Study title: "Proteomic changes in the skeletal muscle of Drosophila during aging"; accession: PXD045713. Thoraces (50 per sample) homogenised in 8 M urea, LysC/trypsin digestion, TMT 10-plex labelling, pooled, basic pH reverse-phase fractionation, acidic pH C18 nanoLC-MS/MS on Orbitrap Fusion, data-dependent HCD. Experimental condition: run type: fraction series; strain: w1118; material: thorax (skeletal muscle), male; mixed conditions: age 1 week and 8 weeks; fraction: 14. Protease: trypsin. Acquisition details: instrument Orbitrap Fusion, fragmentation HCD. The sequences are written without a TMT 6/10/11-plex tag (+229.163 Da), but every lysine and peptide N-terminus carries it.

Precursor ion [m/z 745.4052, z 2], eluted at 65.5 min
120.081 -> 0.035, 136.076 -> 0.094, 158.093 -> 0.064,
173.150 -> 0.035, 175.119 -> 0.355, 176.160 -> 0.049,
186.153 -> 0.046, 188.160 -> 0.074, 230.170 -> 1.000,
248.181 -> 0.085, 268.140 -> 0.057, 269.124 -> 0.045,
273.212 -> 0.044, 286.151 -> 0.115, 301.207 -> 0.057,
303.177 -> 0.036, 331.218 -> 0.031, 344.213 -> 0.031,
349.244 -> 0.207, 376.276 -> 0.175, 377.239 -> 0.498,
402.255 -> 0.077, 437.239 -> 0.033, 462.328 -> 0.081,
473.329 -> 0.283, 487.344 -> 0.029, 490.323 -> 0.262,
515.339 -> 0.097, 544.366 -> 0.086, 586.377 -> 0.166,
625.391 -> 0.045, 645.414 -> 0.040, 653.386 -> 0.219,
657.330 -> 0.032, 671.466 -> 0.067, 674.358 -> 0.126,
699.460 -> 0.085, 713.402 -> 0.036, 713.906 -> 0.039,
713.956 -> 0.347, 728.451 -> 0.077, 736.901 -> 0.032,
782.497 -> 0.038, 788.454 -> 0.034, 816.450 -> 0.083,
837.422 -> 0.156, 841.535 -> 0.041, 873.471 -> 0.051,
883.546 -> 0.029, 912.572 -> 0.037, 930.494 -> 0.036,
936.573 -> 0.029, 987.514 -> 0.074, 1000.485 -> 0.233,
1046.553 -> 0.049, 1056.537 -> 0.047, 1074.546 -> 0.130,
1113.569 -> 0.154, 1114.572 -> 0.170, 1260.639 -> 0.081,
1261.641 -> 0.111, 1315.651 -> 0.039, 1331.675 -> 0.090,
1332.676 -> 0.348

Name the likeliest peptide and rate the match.
- FIYYGGGSIQR (confidence 99%)

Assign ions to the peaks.
m/z 120.081: immonium F
m/z 136.076: immonium Y
m/z 158.093: y1-NH3
m/z 175.119: y1
m/z 230.170: whole tag
m/z 286.151: y2-NH3
m/z 303.177: y2
m/z 349.244: a1
m/z 377.239: b1
m/z 462.328: a2
m/z 490.323: b2
m/z 625.391: a3
m/z 653.386: b3
m/z 657.330: y7-NH3
m/z 674.358: y7
m/z 788.454: a4
m/z 816.450: b4
m/z 837.422: y8
m/z 873.471: b5
m/z 930.494: b6
m/z 987.514: b7
m/z 1000.485: y9
m/z 1046.553: a8
m/z 1056.537: b8-H2O
m/z 1074.546: b8
m/z 1113.569: y10
m/z 1114.572: y10 M+1

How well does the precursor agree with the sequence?
That is an error of +2.0 ppm, since the calculated m/z is 745.4037.

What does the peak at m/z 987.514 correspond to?
What appears at m/z 987.514 is b7, namely the first 7 residues (FIYYGGG), charge 1+.

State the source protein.
RE31380p (CG9380, Q6NP37), residues 649 to 659 (not unique: other genes encoding it, 1).

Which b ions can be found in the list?
b1, b2, b3, b4, b5, b6, b7 and b8.